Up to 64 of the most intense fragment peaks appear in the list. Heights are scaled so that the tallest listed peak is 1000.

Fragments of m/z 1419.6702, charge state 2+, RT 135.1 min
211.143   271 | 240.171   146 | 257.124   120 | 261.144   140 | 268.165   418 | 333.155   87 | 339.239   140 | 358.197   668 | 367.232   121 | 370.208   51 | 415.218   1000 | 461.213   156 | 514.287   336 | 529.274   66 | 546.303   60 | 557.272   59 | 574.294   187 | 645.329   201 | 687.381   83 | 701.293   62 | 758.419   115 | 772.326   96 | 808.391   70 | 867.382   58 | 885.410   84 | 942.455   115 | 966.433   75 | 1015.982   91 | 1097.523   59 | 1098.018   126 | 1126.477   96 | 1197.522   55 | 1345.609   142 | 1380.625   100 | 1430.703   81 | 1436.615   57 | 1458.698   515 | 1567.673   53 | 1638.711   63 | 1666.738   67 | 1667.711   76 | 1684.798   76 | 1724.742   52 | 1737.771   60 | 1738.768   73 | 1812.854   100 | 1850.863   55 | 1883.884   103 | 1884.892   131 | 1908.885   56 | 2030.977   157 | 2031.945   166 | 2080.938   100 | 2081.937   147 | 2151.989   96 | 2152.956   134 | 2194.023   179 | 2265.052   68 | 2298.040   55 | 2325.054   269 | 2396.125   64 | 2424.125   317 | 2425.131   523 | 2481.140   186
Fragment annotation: y2 +IE (261.144), y3 +P (358.197), y4 +G (415.218), y5 +V (514.287), y6 +M (645.329), y7 +Y (808.391), y16 (1908.885), y18 +GD (2080.938), y19 +A (2151.989), y20 +L (2265.052), b3 +GFQ (333.155), b4 +Q (461.213), b5 +I (574.294), b6 +L (687.381), b7 +A (758.419), b12 (1345.609), b13 +L (1458.698), b15 +PE (1684.798), b16 +Q (1812.854), b17 +A (1883.884), b17 2+ (942.455), b18 +F (2030.977), b18 2+ (1015.982), b19 +Y (2194.023), b19 2+ (1097.523), b20 +M (2325.054), b21 +V (2424.125), b22 +G (2481.140), b5-NH3 (557.272), a5 (546.303), a13 (1430.703), a21 (2396.125), int(LP) (211.143), int(QQ) (257.124), int(GPI) (268.165), int(VGPI) (367.232), int(QQI) (370.208), b19 2+ isotope (1098.018), b17 isotope (1884.892), y18 isotope (2081.937), b21 isotope (2425.131)
Sequence: GFQQILAGDYDHLPEQAFYMVGPIE [secure, 99%]
Elemental formula: C131H188N30O39S
Precursor error: -4.0 ppm
Share of listed intensity explained: 81%
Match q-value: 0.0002
Neutral mass: 2837.326 Da

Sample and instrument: The sample originates from Cricetulus griseus. The sample: strain: CHO-K1 (monoclonal antibody producing); material: cells; medium: SFM-II; treatment: temperature shift to 31 °C. Proteins were proteolysed with trypsin. Fragmentation was carried out by HCD, with Orbitrap Eclipse as the instrument.